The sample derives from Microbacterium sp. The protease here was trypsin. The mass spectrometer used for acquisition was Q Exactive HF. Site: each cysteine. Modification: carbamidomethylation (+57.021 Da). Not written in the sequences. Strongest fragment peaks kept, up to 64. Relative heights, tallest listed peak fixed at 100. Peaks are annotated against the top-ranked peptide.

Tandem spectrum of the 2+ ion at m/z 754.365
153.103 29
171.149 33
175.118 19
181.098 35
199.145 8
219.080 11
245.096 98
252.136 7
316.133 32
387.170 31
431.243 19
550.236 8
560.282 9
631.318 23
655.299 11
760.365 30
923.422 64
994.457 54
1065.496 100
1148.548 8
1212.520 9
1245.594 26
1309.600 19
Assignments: a2 at 171.149, y1 at 175.118, b2 at 199.145, int M(ox)A at 219.080, int PM(ox) at 245.096, int PM(ox)A at 316.133, int PM(ox)AA at 387.170, y3 at 431.243, int PM(ox)AAY at 550.236, y4 at 560.282, y5 at 631.318, y11++ at 655.299, y6 at 760.365, y7 at 923.422, y8 at 994.457, y9 at 1065.496, y10 at 1212.520, y11-CH4SO at 1245.594, y11 at 1309.600
Leading candidate: VVPM(ox)AAYEAEQQR (prob. 0.99)
Chemical formula: C64H102N18O22S
Calculated monoisotopic mass: 1506.7137 Da
Measured neutral mass: 1506.715 Da
Stretches of unproven order: none